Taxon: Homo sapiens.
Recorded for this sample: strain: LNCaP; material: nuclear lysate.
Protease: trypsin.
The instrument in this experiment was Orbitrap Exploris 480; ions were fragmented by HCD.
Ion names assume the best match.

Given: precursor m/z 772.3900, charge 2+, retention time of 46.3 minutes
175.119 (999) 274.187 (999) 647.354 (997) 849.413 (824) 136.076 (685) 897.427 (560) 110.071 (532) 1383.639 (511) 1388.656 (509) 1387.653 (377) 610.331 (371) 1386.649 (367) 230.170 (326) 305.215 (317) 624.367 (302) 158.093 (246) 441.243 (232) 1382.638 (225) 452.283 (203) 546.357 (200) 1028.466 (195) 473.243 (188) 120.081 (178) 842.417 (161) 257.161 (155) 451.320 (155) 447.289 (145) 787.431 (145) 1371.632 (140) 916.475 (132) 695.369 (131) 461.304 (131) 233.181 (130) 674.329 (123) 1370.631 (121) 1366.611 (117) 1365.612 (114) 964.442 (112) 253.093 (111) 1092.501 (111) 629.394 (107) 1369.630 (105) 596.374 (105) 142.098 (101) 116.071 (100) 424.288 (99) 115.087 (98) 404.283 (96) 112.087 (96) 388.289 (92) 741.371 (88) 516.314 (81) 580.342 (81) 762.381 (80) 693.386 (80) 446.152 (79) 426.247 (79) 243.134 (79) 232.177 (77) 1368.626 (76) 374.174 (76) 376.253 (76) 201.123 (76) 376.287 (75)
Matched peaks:
- y1, 175.12
- y2, 274.19
- y4, 516.31
- y5, 647.35
- y6, 762.38
- y7, 849.41
- y8, 964.44
- y9, 1092.50
- b1, 452.28
- b2, 580.34
- b3, 695.37
- b5, 897.43
- b6, 1028.47
- y1-NH3, 158.09
- y2-NH3, 257.16
- a1, 424.29
- internal LE, 243.13
- internal MLE, 374.17
- internal QDSD, 446.15
- internal MLEV, 473.24
- immonium R-NH3, 112.09
- immonium F, 120.08
- tag ion, 305.22
Potential peptides: {"[TMTpro]-FQDSDMLEVR": "very high, 99%"}
Modifications: a TMTpro tag on the N-terminus
Elemental formula: C60[13C]7H107N15[15N]2O22S
Explained intensity: 47%
Cleavages seen: 8 of 9
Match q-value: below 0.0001
From protein: Dihydroorotate dehydrogenase (quinone), mitochondrial (DHODH, Q02127)
Protein's organism: Homo sapiens
Observed mass: 1542.765 Da
Order not shown by the fragments: L7-E8